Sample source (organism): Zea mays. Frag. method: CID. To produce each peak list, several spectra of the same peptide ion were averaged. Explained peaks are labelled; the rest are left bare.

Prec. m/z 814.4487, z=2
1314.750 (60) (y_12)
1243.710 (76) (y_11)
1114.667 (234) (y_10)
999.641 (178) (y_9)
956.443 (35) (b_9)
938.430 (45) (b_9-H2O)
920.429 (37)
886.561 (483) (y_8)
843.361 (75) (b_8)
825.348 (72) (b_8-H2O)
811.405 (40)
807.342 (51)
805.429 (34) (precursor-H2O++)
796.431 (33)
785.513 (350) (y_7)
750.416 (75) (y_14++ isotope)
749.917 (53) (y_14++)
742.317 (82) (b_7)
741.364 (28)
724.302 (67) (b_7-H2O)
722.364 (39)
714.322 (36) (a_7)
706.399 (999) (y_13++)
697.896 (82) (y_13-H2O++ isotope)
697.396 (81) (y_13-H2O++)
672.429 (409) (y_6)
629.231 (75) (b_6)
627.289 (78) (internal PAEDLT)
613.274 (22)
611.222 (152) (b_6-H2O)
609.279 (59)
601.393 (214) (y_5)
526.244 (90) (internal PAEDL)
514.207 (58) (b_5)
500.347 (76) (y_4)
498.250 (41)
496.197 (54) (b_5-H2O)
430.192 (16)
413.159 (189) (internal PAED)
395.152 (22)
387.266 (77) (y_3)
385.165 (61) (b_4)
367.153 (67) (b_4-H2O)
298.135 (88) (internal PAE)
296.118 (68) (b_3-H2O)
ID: ESPAEDLTLATLLVR
Est. probability: 0.99
Matched intensity: 93%
Backbone bonds with an ion: 12 of 14
Residues the ladder does not order: L13-R15